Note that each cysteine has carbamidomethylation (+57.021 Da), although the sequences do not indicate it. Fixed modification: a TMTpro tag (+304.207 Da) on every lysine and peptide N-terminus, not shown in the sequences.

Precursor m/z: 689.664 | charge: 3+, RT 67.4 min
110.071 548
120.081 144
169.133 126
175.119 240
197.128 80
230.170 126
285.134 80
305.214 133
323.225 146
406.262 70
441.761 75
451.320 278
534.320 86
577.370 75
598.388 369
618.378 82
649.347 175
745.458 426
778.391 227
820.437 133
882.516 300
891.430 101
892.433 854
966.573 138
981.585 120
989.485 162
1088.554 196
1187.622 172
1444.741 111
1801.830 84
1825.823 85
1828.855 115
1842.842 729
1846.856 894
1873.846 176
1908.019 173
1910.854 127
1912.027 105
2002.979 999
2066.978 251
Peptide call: no reliable match

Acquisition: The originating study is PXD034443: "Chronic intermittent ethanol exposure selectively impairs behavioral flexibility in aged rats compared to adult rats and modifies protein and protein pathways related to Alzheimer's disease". The biological material was derived from Rattus norvegicus. Sample details: material: hippocampus; time: aged (70 weeks old at start); tmt mix: ethanol gavage and water gavage rats; fraction: 21. Protease for the digest: trypsin. MS/MS acquired on Q Exactive HF.